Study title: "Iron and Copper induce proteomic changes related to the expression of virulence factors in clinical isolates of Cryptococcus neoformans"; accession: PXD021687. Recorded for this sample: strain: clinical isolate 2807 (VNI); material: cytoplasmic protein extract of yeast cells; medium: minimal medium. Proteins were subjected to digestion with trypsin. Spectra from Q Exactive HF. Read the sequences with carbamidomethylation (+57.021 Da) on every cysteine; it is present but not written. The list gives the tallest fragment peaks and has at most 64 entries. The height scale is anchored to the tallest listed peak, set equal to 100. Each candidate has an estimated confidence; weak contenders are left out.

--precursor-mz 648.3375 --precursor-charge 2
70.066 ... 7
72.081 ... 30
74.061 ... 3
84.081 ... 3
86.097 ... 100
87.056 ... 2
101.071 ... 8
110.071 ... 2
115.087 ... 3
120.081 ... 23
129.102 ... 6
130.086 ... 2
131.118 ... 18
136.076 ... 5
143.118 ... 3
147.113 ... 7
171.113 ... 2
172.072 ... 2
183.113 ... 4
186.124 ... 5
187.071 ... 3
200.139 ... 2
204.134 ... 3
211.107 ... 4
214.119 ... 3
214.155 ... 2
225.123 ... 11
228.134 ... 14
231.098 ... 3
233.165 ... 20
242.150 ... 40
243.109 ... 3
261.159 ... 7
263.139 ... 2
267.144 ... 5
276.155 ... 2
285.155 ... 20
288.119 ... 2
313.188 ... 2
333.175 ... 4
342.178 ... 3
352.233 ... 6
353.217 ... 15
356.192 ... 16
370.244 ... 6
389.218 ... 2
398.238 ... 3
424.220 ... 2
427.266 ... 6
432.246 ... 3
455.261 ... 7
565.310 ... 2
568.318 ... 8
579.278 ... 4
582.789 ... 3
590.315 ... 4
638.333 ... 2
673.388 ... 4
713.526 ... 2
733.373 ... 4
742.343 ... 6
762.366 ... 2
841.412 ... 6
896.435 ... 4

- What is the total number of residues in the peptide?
  11 residues.

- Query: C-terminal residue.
  K, that is, lysine.

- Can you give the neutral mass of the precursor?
  It comes to 1294.660 Da, via (m/z − 1.00728) × 2.

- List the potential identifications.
  1. IQNVVYM[Oxidation]VGEK: 0.99

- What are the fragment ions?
  86.097,imm L/I
242.150,b2
72.081,imm V
356.192,b3
225.123,b2-NH3
101.071,imm Q
147.113,y1
455.261,b4
742.343,y6
129.102,y1-H2O
427.266,a4
841.412,y7
186.124,int(NV-CO)
136.076,imm Y
333.175,y3
579.278,y5
582.789,y10-H2O^2
187.071,int(GE)
342.178,int(QNV)
214.119,int(NV)
84.081,imm K-NH3
432.246,y4
243.109,int(QN)
214.155,a2
263.139,int(VY)
276.155,y2
87.056,imm N
130.086,y1-NH3
313.188,int(NVV)

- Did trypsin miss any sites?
  Zero missed sites.

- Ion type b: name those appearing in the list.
  b2, b3 and b4.